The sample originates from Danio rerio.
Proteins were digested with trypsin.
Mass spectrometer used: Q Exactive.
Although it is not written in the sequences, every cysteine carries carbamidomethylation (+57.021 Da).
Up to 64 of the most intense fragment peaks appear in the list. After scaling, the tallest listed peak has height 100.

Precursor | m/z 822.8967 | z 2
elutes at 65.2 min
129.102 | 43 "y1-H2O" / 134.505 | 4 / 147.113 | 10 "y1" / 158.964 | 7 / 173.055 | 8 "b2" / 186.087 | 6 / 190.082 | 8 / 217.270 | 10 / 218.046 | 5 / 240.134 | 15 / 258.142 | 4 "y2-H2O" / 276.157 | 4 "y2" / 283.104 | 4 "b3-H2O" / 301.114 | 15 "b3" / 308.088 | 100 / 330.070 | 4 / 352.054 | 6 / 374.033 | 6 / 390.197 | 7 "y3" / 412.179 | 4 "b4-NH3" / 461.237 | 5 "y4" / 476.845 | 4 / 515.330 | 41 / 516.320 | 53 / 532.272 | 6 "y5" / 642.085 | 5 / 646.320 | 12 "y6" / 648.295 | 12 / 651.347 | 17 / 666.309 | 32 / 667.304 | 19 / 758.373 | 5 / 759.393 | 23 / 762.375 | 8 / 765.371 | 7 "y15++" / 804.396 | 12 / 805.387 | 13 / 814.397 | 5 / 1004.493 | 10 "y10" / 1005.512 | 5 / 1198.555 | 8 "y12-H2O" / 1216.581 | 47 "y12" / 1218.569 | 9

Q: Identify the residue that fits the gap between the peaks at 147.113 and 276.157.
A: Gap of 129.044 observed, consistent with residue mass 129.043 for glutamate (E).

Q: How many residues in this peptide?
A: 16 residues in total.

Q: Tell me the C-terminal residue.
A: Residue: lysine (K).

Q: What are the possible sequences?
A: DGQKPDGTTVNAANEK
Chance of being right: 99%

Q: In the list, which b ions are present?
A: b2 and b3.